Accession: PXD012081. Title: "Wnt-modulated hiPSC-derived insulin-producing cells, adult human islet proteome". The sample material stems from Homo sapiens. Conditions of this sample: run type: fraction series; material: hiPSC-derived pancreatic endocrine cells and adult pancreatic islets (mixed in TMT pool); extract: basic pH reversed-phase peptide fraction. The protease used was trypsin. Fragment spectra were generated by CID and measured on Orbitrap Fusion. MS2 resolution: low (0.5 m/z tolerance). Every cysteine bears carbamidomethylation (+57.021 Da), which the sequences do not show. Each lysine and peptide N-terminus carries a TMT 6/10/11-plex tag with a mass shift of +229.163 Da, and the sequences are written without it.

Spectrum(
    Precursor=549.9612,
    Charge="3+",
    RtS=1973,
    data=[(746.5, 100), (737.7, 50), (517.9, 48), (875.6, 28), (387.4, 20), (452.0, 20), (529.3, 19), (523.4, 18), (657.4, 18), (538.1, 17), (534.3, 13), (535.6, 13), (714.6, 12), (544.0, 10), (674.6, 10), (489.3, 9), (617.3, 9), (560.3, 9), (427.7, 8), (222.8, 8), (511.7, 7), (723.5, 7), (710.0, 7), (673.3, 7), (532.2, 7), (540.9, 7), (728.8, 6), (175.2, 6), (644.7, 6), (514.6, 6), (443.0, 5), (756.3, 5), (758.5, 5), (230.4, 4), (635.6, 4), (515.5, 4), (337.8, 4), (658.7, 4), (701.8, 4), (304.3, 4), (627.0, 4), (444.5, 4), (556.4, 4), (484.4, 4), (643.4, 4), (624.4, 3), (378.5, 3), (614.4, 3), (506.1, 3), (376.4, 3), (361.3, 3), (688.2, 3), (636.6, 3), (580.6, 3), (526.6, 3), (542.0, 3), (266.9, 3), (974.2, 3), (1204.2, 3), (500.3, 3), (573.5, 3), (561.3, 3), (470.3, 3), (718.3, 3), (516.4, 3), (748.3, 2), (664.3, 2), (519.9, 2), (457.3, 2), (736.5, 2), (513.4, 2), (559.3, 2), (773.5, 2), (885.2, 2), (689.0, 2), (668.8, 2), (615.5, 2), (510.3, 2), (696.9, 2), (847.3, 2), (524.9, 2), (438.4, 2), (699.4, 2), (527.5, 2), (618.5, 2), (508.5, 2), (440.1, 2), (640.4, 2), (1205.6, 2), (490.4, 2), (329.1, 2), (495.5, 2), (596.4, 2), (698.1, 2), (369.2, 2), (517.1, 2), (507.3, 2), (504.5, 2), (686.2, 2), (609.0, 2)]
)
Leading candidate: MQAGEEVTELRR
Confidence in the match: almost certain, 99%
Modified residues: only the fixed ones
Monoisotopic mass: 1646.8613 Da
Explained intensity: 50%
Bond coverage: 10 of 11
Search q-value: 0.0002
Residues whose order the peaks leave open: L10-R11
Peaks accounted for: 175.2: y1 | 444.5: y3 | 573.5: y4 | 674.6: y5 | 773.5: y6 | 452.0: y7++ | 580.6: y10++ | 361.3: b1 | 489.3: b2 | 560.3: b3 | 617.3: b4 | 746.5: b5 | 875.6: b6 | 538.1: b8++ | 737.7: b11++ | 657.4: y5-NH3 | 529.3: b8-H2O++ | 387.4: y6++ or y10+++ | 544.0: parent-H2O+++ | 490.4: b2 isotope | 561.3: b3 isotope | 618.5: b4 isotope